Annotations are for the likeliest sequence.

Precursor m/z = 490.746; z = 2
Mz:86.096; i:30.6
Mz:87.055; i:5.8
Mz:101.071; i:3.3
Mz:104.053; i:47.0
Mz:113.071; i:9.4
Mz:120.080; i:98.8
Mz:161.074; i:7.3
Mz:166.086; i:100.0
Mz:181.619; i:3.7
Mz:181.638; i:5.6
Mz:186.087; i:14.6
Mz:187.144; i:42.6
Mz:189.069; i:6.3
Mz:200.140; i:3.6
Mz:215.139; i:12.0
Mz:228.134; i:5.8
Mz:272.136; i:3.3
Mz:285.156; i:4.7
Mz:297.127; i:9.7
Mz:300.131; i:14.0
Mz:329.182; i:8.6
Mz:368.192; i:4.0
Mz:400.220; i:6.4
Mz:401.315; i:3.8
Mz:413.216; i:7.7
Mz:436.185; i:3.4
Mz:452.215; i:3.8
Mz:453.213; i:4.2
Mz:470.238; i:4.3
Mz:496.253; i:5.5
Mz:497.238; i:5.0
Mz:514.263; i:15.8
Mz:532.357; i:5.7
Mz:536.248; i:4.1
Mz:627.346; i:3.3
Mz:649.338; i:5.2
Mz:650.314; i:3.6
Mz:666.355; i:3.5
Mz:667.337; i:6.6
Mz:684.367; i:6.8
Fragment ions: 166.086: y1 +F | 297.127: y2 +M | 215.139: b2 +TI | 329.182: b3 +N | 400.220: b4 +A | 514.263: b5 +N | 627.346: b6 +I | 684.367: b7 +G | 496.253: b5-H2O | 497.238: b5-NH3 | 666.355: b7-H2O | 667.337: b7-NH3 | 187.144: a2 | 161.074: GM-CO internal | 186.087: NA internal | 189.069: GM internal | 200.140: IN-CO internal | 228.134: IN internal | 285.156: NIG internal | 300.131: NAN internal | 413.216: INAN internal | 86.096: imm L/I | 87.055: imm N | 104.053: imm M | 120.080: imm F
Rank 1: TINANIGMF (99%)
Matched intensity: 87%; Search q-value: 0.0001; Taxon: Arabidopsis thaliana; Observed mass: 979.477 Da; Cleavage: one end was not made by the enzyme

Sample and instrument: Sample source (organism): Arabidopsis thaliana. Enzyme: trypsin. The peptide ions were fragmented by HCD; the mass spectrometer was Orbitrap Fusion.